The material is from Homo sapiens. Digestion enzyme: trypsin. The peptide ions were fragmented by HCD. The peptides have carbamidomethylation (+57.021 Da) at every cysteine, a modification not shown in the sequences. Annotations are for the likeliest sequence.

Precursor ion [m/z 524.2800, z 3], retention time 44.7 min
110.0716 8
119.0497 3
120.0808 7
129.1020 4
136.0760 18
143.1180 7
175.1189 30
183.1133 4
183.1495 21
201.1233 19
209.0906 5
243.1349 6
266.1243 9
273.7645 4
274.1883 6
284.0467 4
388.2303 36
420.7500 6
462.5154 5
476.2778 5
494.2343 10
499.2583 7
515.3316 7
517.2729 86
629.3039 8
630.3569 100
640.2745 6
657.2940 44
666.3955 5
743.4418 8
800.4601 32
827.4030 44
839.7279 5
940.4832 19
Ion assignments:
175.12 → y1 +R
274.19 → y2 +V
388.23 → y3 +N
517.27 → y4 +E
630.36 → y5 +L
743.44 → y6 +L
800.46 → y7 +G
266.12 → b2 +HQ
494.23 → b4 +VE
657.29 → b5 +Y
827.40 → b7 +LG
940.48 → b8 +L
499.26 → y4-H2O
640.27 → b5-NH3
629.30 → a5
243.13 → int LE
110.07 → imm H
136.08 → imm Y
Proposed peptide: HQVEYLGLLENVR at M+1 (high)
Intensity explained: 81%
Bond coverage: 10 of 12
Species: Homo sapiens
Precursor neutral mass: 1569.818 Da (M+1 peak)
Order not shown by the fragments: H1-Q2, V3-E4